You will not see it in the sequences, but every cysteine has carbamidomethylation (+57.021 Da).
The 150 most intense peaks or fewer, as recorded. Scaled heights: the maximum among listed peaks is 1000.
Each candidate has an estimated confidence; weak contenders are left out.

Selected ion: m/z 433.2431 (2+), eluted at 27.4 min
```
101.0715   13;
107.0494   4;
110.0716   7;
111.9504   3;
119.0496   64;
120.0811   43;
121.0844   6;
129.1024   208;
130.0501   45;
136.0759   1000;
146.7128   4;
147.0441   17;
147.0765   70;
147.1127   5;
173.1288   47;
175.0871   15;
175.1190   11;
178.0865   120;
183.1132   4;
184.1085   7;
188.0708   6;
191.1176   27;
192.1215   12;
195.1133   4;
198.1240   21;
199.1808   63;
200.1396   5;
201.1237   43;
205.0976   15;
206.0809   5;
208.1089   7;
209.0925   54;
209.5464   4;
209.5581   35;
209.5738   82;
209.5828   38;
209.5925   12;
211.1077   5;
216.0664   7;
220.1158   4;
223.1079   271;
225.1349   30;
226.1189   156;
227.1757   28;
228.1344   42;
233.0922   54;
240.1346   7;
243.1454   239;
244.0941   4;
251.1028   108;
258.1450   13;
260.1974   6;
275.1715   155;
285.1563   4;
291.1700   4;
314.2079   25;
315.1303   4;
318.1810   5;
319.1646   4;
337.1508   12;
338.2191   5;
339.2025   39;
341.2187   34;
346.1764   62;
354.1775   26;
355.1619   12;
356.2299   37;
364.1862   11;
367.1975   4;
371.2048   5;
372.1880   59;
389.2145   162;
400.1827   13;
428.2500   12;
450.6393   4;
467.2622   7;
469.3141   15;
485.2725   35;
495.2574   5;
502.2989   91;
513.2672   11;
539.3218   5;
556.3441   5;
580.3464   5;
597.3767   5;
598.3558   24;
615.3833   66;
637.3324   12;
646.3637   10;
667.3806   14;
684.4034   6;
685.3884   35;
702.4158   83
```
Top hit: YSLVLDR
Certainty: 0.40
Close rivals: YSLVIDR (0.40); anything else (0.20)
These differ only by I and L, which have the same mass.
Annotation, assuming the first:
  175.1190 y1
  502.2989 y4
  615.3833 y5
  702.4158 y6
  251.1028 b2
  364.1862 b3
  485.2725 y4-NH3
  597.3767 y5-H2O
  598.3558 y5-NH3
  684.4034 y6-H2O
  685.3884 y6-NH3
  233.0922 b2-H2O
  346.1764 b3-H2O
  223.1079 a2
  173.1288 internal SL-CO
  183.1132 internal SL-H2O
  201.1237 internal SL
  136.0759 imm Y

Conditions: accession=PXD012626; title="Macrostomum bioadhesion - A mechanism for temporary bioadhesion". The specimen is from Macrostomum lignano. Experimental condition: strain: DV1; material: tail tissue; extract: deglycosylated. The protease here was trypsin. Measured on Q Exactive (HCD).